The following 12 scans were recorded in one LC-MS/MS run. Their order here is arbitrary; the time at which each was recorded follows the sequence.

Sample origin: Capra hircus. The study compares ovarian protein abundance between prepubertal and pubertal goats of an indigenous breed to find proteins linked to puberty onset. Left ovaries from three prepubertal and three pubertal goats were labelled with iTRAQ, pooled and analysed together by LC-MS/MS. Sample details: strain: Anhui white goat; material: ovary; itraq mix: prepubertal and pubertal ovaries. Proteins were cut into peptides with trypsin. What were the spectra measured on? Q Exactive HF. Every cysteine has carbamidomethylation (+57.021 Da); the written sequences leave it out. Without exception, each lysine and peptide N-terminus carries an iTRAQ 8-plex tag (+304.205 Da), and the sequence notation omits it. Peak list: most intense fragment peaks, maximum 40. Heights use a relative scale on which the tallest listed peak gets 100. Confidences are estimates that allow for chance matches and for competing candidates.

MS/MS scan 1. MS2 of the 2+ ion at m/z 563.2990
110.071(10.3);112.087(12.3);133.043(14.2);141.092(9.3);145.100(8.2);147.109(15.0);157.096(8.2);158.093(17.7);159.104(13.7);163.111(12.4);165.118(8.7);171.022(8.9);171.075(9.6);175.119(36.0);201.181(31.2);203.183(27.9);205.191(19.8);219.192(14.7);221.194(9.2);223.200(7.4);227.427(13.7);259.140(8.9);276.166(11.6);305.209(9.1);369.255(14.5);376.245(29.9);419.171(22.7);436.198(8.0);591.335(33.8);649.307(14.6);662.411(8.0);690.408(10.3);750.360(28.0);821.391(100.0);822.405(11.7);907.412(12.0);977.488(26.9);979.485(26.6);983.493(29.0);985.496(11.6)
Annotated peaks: y1 +R at 175.119, y2 +T at 276.166, y3 +C at 436.198, y5 +NV at 649.307, y6 +T at 750.360, b1 +A at 376.245, b3 +TN at 591.335, b4 +V at 690.408, y1-NH3 at 158.093, y2-NH3 at 259.140, y3-NH3 at 419.171, a4 at 662.411, immonium R-NH3 at 112.087, immonium C(cam) at 133.043
Peptide: ATNVCTR [99%]
tR = 18.9 min

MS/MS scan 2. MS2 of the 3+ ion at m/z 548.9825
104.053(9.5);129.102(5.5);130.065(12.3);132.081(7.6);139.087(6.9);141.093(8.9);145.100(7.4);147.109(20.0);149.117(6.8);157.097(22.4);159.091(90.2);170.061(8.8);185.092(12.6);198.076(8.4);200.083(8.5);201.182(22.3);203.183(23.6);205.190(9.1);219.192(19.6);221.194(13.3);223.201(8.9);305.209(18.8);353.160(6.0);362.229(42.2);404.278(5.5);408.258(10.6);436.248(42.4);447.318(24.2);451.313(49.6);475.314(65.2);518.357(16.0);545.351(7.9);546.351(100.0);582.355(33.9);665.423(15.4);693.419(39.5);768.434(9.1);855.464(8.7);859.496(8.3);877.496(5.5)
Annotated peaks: y1 +K at 451.313, y2 +M at 582.355, y3 +W at 768.434, y4 +S at 855.464, b1 +G at 362.229, b2 +L at 475.314, b3 +A at 546.351, b4 +F at 693.419, b6 +PS at 877.496, b6-H2O at 859.496, a2 at 447.318, a3 at 518.357, a4 at 665.423, int PS-CO at 157.097, int PS at 185.092, immonium M at 104.053, immonium W at 159.091, tag ion at 305.209
Peptide: GLAFPSWMK [99%]
tR = 52.1 min

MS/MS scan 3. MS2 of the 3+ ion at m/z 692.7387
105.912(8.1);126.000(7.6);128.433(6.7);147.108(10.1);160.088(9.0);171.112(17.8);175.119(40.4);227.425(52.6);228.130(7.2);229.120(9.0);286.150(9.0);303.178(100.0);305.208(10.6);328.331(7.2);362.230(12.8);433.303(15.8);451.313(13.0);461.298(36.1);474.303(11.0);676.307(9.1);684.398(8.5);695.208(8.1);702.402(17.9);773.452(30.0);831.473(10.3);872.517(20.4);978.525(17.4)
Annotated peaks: y1 +R at 175.119, y4 +LVS at 474.303, y7 +EVE at 831.473, y8 +F at 978.525, b1 +G at 362.230, b2 +V at 461.298, b5 +PGS at 702.402, b6 +A at 773.452, b7 +V at 872.517, b5-H2O at 684.398, a2 at 433.303, int AV at 171.112, int EV at 229.120
Peptide: GVPGSAVLLFEVELVSR [99%]
tR = 59.8 min

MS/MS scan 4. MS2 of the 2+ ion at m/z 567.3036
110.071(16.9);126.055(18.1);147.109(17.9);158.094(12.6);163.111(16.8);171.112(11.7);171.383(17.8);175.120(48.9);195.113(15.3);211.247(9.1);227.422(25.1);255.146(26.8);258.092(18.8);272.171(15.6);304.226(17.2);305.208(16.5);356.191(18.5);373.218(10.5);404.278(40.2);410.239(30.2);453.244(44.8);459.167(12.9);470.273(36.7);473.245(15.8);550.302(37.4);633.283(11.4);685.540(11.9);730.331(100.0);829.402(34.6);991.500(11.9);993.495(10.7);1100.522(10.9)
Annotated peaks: y1 +R at 175.120, y2 +P at 272.171, y4 +SN at 473.245, y5 +C at 633.283, y6 +P at 730.331, b1 +V at 404.278, y1-NH3 at 158.094, y2-NH3 at 255.146, int PCSN at 459.167
Peptide: VPCSNPR [98%]
tR = 22.0 min

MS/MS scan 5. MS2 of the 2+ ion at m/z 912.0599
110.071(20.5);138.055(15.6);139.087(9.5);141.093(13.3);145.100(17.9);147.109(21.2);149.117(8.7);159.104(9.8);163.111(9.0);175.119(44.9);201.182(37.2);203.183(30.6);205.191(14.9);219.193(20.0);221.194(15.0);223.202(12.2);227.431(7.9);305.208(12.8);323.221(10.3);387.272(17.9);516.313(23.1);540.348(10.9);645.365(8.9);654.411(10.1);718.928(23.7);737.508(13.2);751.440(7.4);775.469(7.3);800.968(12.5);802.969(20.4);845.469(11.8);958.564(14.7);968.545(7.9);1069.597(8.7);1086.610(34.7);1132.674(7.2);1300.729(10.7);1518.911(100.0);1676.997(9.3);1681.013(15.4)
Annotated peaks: y1 +R at 175.119, y3 +LV at 387.272, y4 +E at 516.313, y5 +E at 645.365, y7 +TV at 845.469, y8 +I at 958.564, y9 +Q at 1086.610, b1 +K at 737.508, b6²⁺ at 654.411, b7²⁺ +E at 718.928, b8²⁺ +L at 775.469, y9-NH3 at 1069.597
Peptide: KQITVEELVR [99%]
tR = 39.6 min

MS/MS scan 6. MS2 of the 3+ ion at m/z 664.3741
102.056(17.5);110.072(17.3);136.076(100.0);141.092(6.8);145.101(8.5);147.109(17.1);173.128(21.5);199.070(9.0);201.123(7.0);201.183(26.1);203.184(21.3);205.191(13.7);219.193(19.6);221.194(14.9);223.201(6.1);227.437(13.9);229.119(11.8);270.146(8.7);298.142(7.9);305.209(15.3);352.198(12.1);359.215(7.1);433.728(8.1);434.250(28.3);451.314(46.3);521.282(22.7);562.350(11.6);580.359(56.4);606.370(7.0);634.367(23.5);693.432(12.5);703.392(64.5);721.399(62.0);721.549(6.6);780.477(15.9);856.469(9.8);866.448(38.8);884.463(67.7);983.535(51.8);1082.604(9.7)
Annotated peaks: y1 +K at 451.314, y2 +E at 580.359, y3 +I at 693.432, y4 +S at 780.477, b1 +E at 434.250, b2 +S at 521.282, b3 +L at 634.367, b4 +S at 721.399, b5 +Y at 884.463, b6 +V at 983.535, b7 +V at 1082.604, y2-H2O at 562.350, b4-H2O at 703.392, b5-H2O at 866.448, a3 at 606.370, a5 at 856.469, int SL-CO at 173.128, int SL at 201.123, int VE at 229.119, immonium E at 102.056, immonium Y at 136.076, tag ion at 305.209
Peptide: ESLSYVVESIEK [99%]
tR = 50.5 min

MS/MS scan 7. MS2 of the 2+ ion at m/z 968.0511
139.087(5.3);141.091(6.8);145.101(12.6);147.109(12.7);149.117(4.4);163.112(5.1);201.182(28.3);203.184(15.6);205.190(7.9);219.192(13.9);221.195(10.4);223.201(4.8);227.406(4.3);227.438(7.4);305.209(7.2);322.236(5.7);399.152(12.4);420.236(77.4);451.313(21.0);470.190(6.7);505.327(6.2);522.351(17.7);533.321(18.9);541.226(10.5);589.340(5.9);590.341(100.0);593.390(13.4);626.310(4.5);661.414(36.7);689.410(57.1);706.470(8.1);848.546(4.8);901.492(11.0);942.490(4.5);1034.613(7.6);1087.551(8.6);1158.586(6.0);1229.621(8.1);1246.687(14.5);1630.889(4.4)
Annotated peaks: y1 +K at 451.313, y2 +A at 522.351, y3 +A at 593.390, y4 +L at 706.470, y6 +AA at 848.546, y8 +GE at 1034.613, y10 +PD at 1246.687, b1 +D at 420.236, b2 +L at 533.321, b3 +G at 590.341, b4 +V at 689.410, b6 +PD at 901.492, b8 +GE at 1087.551, b9 +A at 1158.586, b10 +A at 1229.621, a2 at 505.327, a4 at 661.414, int PDGE at 399.152, int PDGEAA at 541.226, tag ion at 305.209
Peptide: DLGVPDGEAALAAK [99%]
tR = 41.2 min

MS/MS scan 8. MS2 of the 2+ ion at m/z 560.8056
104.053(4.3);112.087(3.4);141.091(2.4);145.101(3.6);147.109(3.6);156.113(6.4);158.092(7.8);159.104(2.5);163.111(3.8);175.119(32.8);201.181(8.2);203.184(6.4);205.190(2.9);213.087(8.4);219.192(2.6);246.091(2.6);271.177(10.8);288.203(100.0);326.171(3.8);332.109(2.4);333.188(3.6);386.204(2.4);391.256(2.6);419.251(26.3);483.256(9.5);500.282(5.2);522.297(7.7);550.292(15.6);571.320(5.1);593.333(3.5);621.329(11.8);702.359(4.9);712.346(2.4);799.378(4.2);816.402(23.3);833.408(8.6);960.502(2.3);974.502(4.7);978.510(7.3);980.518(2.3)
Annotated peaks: y1 +R at 175.119, y2 +L at 288.203, y4 +PD at 500.282, y5 +A at 571.320, y6 +M at 702.359, b1 +N at 419.251, b2 +M at 550.292, b3 +A at 621.329, b5 +PD at 833.408, y1-NH3 at 158.092, y2-NH3 at 271.177, y3-NH3 at 386.204, y4-NH3 at 483.256, a1 at 391.256, a2 at 522.297, a3 at 593.333, int PD at 213.087, int PDL at 326.171, immonium M at 104.053, immonium R-NH3 at 112.087
Peptide: NMAPDLR [98%]
tR = 29.5 min

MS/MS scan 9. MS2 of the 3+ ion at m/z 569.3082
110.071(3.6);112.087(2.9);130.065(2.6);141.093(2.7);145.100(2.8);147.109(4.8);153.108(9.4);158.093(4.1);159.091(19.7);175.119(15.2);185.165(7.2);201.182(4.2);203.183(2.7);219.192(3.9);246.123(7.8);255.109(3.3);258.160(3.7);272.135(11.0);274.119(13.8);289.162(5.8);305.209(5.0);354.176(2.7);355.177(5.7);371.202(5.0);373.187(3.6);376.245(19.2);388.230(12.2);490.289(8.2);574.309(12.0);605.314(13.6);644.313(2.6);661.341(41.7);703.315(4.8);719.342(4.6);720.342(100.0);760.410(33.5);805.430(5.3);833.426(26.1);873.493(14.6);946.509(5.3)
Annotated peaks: y1 +R at 175.119, y2 +N at 289.162, y3 +V at 388.230, y4 +W at 574.309, y5 +S at 661.341, y6 +V at 760.410, y7 +I at 873.493, b1 +A at 376.245, b2 +N at 490.289, b3 +D at 605.314, b4 +D at 720.342, b5 +I at 833.426, b6 +I at 946.509, y1-NH3 at 158.093, y2-NH3 at 272.135, y3-NH3 at 371.202, y5-NH3 at 644.313, b4-NH3 at 703.315, a5 at 805.430, int SW-CO at 246.123, int SW at 274.119, int VSW-H2O at 355.177, int VSW at 373.187, immonium R-NH3 at 112.087, immonium W at 159.091
Peptide: ANDDIIVSWVNR [99%]
tR = 49.5 min

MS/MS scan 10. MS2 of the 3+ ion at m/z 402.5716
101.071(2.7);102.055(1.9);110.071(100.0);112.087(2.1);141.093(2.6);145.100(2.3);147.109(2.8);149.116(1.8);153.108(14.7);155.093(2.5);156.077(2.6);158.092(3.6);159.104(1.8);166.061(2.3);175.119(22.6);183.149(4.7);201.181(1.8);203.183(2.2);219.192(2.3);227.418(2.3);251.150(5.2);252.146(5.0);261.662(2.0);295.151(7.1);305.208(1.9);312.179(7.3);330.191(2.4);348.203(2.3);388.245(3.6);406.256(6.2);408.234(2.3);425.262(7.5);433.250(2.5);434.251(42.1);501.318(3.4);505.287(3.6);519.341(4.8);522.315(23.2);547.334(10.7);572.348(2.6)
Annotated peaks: y1 +R at 175.119, y2 +H at 312.179, y3 +L at 425.262, y4 +P at 522.315, y4²⁺ at 261.662, y5²⁺ +H at 330.191, b1 +E at 434.251, b2 +L at 547.334, y1-NH3 at 158.092, y2-NH3 at 295.151, y3-NH3 at 408.234, y4-NH3 at 505.287, a1 at 406.256, a2 at 519.341, int LH at 251.150, int LHP at 348.203, immonium E at 102.055, immonium H at 110.071, immonium R-NH3 at 112.087
Peptide: ELHPLHR [99%]
tR = 21.9 min

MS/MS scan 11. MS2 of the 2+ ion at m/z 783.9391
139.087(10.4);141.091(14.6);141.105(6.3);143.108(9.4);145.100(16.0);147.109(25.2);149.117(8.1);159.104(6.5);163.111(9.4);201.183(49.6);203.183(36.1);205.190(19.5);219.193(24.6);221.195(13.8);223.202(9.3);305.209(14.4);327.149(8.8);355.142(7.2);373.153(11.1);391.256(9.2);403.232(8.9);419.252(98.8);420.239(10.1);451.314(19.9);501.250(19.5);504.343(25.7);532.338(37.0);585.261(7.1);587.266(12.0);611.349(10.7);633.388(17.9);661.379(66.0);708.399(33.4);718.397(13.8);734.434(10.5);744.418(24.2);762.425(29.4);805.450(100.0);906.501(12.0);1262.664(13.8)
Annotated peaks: y1 +K at 451.314, y2 +C at 611.349, y3 +P at 708.399, y4 +P at 805.450, y4²⁺ at 403.232, y5 +T at 906.501, b1 +N at 419.252, b2 +L at 532.338, b3 +E at 661.379, b4 +T at 762.425, b4-H2O at 744.418, a1 at 391.256, a2 at 504.343, a3 at 633.388, a4 at 734.434, int PPC at 355.142, tag ion at 305.209
Peptide: NLETPPCK [99%]
tR = 29.1 min

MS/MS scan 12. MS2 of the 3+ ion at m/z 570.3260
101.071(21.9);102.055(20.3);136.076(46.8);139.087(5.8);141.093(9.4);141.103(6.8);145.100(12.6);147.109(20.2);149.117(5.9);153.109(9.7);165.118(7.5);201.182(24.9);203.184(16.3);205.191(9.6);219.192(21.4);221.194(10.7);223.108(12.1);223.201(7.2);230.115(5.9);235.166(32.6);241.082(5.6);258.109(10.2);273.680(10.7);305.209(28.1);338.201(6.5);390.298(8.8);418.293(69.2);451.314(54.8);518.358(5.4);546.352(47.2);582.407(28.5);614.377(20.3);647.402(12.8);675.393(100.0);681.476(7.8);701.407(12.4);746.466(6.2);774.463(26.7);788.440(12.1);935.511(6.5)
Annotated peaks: y1 +K at 451.314, y2 +Y at 614.377, y3 +S at 701.407, y4 +S at 788.440, y5 +F at 935.511, b1 +I at 418.293, b2 +Q at 546.352, b3 +E at 675.393, b4 +V at 774.463, a1 at 390.298, a2 at 518.358, a3 at 647.402, a4 at 746.466, int QE at 258.109, immonium Q at 101.071, immonium E at 102.055, immonium Y at 136.076, tag ion at 305.209
Peptide: IQEVFSSYK [99%]
tR = 47.7 min